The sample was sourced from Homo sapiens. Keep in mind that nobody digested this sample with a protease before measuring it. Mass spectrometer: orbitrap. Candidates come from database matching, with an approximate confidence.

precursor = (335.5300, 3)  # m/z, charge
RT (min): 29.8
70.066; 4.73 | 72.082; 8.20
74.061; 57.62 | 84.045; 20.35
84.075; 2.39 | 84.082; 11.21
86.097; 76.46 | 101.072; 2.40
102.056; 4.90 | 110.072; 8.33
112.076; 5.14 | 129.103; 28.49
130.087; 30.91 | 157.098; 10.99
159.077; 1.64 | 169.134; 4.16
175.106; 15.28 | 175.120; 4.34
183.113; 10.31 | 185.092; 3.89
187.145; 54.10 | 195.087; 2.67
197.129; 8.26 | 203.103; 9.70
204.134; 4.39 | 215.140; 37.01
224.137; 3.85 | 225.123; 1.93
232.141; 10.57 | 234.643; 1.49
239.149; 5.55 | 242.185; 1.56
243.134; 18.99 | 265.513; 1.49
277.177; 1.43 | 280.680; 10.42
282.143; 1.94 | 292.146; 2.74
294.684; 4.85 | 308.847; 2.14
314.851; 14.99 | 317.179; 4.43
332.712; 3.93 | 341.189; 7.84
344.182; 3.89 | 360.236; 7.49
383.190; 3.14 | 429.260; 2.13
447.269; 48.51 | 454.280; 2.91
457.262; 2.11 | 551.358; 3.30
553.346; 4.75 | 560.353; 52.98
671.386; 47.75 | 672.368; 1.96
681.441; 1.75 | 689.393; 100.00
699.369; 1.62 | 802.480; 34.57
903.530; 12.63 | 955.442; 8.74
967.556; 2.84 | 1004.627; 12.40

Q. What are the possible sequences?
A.
  TTIEISKGR (prob. 99%)

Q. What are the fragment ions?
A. 689.39 -> y(6); 86.10 -> immonium L/I; 74.06 -> a(1); 187.15 -> int TI-CO; 560.35 -> y(5); 447.27 -> y(4); 671.39 -> y(6)-H2O; 215.14 -> int TI; 802.48 -> y(7); 84.05 -> immonium E-H2O; 243.13 -> int IE; 175.11 -> a(2); 903.53 -> y(8); 84.08 -> immonium K-NH3; 232.14 -> y(2); 280.68 -> y(5) 2+; 203.10 -> b(2); 197.13 -> int TI-H2O; 360.24 -> y(3); 102.06 -> immonium E; 175.12 -> y(1); 185.09 -> b(2)-H2O; 344.18 -> int TIE; 224.14 -> y(4) 2+; 429.26 -> y(4)-H2O; 672.37 -> y(6)-NH3; 225.12 -> int IE-H2O